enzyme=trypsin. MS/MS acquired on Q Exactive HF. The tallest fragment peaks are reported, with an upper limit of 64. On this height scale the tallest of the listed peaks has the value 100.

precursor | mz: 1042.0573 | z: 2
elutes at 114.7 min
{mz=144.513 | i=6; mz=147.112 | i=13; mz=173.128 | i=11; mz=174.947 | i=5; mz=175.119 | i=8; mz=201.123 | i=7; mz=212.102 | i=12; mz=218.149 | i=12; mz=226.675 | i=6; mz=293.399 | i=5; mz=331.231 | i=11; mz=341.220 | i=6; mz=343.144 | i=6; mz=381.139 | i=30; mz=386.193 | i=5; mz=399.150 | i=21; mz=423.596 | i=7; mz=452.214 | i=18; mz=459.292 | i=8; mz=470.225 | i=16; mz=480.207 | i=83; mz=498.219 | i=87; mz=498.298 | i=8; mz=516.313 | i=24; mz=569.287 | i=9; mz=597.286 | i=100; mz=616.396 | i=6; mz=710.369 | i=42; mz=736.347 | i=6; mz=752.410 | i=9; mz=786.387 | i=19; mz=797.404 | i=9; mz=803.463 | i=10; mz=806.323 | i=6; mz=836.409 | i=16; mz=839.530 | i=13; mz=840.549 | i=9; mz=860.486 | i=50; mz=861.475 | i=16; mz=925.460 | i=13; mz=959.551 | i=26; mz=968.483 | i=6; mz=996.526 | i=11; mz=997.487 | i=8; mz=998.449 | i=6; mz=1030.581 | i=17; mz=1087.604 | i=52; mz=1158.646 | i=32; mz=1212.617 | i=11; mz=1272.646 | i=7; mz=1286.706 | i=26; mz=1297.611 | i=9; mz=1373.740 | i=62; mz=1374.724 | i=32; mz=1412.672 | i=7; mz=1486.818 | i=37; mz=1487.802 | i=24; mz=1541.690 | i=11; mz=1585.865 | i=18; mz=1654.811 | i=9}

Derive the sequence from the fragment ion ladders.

The precursor ion (m/z 1042.0573, charge 2+) has a neutral mass of 2082.100 Da.

From the C-terminus, the y series, with water plus one proton (19.018) as its origin:
y1 147.112: +128.094 = K
y2 218.149: +71.037 = A
y3 331.231: +113.082 = L/I
y4 459.292: +128.061 = Q
y5 516.313: +57.021 = G
y(n) 803.463: +287.150 = a gap that fits M + R (order open)
y(n) 860.486: +57.023 = G
y(n) 959.551: +99.065 = V
y(n) 1030.581: +71.030 = A
y(n) 1087.604: +57.023 = G
y(n) 1158.646: +71.042 = A
y(n) 1286.706: +128.060 = a gap that fits Q, or A + G (order open)
y(n) 1373.740: +87.034 = S
y(n) 1486.818: +113.078 = L/I
End of the y ladder to MH+: 596.29 = residues left unassigned

b ladder, starting at 1.007 for a proton, read from the N-terminus:
b(n) 399.150: +398.143 = residues left unassigned
b(n) 498.219: +99.069 = V
b(n) 597.286: +99.067 = V
b(n) 710.369: +113.083 = L/I
b(n) 797.404: +87.035 = S
b(n) 925.460: +128.056 = a gap that fits Q, or A + G (order open)

From these steps alone: {398.143}VVLS{128.056}AGAVG{287.150}GQLAK. Read L as L or I.

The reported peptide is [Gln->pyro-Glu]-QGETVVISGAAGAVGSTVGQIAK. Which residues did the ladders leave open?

398.143 Da is [Gln->pyro-Glu]-QGET, whose residues add up to 398.144.
128.056 Da is GA, whose residues add up to 128.059.
287.150 Da is STV, whose residues add up to 287.148.
The whole peptide comes to 2082.096 Da, against 2082.100 measured.

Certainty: firm
Assigned peaks: 147.112 is y1, 201.123 is y2-NH3, 218.149 is y2, 331.231 is y3, 381.139 is b4-H2O, 399.150 is b4, 459.292 is y4, 470.225 is a5, 480.207 is b5-H2O, 498.219 is b5, 516.313 is y5, 597.286 is b6, 710.369 is b7, 797.404 is b8, 803.463 is y8, 836.409 is b9-H2O, 860.486 is y9, 925.460 is b10, 959.551 is y10, 1030.581 is y11, 1087.604 is y12, 1158.646 is y13, 1286.706 is y15, 1373.740 is y16, 1486.818 is y17